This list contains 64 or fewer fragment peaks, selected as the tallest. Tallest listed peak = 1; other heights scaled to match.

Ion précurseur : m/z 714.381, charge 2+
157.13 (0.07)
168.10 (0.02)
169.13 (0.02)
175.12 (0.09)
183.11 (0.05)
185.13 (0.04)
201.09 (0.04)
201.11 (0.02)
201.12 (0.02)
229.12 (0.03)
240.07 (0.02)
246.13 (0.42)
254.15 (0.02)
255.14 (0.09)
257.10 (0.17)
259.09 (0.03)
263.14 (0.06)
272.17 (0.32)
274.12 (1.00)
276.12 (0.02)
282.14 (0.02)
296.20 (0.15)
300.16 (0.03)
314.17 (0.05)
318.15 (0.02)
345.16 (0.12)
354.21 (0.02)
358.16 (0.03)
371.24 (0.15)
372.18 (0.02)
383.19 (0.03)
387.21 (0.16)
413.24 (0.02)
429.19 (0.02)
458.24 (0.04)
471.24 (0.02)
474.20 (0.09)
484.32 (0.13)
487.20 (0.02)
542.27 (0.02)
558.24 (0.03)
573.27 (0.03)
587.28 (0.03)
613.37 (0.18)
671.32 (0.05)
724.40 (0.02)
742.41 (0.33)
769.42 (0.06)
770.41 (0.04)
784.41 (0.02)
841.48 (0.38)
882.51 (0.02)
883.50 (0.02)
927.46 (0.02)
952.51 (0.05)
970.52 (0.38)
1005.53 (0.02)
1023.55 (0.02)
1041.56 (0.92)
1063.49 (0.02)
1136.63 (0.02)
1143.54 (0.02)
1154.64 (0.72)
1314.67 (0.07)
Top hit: IC(+57.02)IAEVEEIVPR
Match probability: 99%
Modified residues: carbamidomethylation on C2; Calculated mass: 1426.7490 Da; Matched intensity: 87%; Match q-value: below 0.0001; Organism: Ruegeria pomeroyi; Observed mass: 1426.747 Da; Residues whose order the peaks leave open: none
Explained peaks: {"157.13": "internal IA-CO", "175.12": "y1", "185.13": "internal IA", "201.09": "internal AE", "201.12": "internal EV-CO", "229.12": "internal EV", "246.13": "a2", "255.14": "y2-NH3", "259.09": "internal EE", "272.17": "y2", "274.12": "b2", "282.14": "internal AEV-H2O", "300.16": "internal AEV", "314.17": "internal IAE", "345.16": "internal C(+57.02)IA", "354.21": "y3-NH3", "358.16": "internal EVE", "371.24": "y3", "372.18": "internal EEI", "387.21": "b3", "413.24": "internal IAEV", "458.24": "b4", "471.24": "internal VEEI", "474.20": "internal C(+57.02)IAE", "484.32": "y4", "487.20": "internal EVEE", "587.28": "b5", "613.37": "y5", "724.40": "y6-H2O", "742.41": "y6", "841.48": "y7", "952.51": "y8-H2O", "970.52": "y8", "1023.55": "y9-H2O", "1041.56": "y9", "1136.63": "y10-H2O", "1154.64": "y10", "1314.67": "y11"}

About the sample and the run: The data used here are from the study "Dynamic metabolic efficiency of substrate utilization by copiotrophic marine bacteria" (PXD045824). Species in the dataset: Alteromonas macleodii and Ruegeria pomeroyi DSS-3. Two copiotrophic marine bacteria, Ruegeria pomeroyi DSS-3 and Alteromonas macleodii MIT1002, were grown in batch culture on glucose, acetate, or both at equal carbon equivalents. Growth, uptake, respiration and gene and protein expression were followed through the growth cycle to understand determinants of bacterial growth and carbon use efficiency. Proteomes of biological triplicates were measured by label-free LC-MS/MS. For digestion, trypsin was used. The measurements were made on Orbitrap Fusion.